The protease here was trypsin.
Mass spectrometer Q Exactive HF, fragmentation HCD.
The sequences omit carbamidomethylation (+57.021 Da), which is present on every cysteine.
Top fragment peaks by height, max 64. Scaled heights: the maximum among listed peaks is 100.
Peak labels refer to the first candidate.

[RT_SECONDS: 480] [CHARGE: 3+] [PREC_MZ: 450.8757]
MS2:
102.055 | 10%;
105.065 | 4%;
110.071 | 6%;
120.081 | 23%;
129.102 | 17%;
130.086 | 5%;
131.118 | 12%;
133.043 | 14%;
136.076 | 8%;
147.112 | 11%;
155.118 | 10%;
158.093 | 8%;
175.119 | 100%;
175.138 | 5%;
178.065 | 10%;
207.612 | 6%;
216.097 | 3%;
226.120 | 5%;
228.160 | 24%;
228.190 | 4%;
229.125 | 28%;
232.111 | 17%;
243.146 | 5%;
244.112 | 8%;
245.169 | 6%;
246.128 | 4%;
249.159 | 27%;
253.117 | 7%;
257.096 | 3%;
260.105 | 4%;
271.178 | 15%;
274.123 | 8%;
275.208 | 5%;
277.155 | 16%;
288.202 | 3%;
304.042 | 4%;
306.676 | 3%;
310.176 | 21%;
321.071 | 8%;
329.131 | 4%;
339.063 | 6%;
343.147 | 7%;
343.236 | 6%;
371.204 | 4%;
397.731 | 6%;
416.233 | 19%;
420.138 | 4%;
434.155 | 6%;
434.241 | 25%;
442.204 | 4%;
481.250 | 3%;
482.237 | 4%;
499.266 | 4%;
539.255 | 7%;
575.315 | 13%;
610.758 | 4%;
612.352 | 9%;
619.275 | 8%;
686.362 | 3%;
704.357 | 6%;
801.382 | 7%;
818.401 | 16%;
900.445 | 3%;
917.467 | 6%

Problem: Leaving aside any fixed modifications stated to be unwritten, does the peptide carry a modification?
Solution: No, none to report.

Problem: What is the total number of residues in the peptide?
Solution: Its length is 11 residues.

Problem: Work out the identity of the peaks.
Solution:
  147.112 y1
  275.208 y2
  575.315 y5
  704.357 y6
  818.401 y7
  917.467 y8
  539.255 y9 2+
  619.275 y10 2+
  274.123 b2
  434.155 b3
  129.102 y1-H2O
  130.086 y1-NH3
  801.382 y7-NH3
  900.445 y8-NH3
  610.758 y10-NH3 2+
  246.128 a2
  102.055 Imm-E
  133.043 Imm-C(cam)

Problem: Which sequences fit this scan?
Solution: LCCVNEGENKK
Conf.: almost certain
Other candidates: none found